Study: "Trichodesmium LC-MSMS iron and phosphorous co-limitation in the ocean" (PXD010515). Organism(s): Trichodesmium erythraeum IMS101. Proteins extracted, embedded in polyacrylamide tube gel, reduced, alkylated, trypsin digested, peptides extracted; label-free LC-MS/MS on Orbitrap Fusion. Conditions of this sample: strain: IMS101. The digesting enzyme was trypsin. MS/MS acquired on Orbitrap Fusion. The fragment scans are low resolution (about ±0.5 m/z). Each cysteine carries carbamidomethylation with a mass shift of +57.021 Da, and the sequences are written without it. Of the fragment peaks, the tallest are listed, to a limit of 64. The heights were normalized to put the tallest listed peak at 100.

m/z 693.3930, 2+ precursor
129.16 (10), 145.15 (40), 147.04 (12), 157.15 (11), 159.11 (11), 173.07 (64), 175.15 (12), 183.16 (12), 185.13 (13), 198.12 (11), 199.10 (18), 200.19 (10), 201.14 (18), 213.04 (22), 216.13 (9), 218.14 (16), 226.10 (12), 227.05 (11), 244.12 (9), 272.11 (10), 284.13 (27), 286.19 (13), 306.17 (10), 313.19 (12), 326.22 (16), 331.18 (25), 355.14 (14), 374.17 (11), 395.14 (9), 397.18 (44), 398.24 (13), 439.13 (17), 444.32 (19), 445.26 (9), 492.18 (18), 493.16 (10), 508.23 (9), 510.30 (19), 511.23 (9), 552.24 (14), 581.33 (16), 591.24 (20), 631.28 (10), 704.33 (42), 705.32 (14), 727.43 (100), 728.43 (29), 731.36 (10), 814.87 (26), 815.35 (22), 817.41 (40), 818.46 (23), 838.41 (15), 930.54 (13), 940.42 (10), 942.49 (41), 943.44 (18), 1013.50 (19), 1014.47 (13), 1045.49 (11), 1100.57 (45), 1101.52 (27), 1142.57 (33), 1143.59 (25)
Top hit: TALSASQPWLLAK (firm, 99%)
Cleavages seen: 8 of 12
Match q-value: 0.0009
Source protein: YcaO domain-containing protein (Tery_2355, Q112J9)
Position in protein: 170-182
Organism: Trichodesmium erythraeum
Fragment assignments: 147.04: y1 | 218.14: y2 | 331.18: y3 | 727.43: y6 | 942.49: y8 | 1013.50: y9 | 1100.57: y10 | 173.07: b2 | 286.19: b3 | 129.16: y1-H2O | 201.14: y2-NH3 | 313.19: y3-H2O | 838.41: y7-NH3 | 355.14: b4-H2O | 145.15: a2 | 631.28: a7 | 444.32: y4 or b5 | 159.11: imm W | 728.43: y6 M+1 | 943.44: y8 M+1 | 1014.47: y9 M+1 | 1101.52: y10 M+1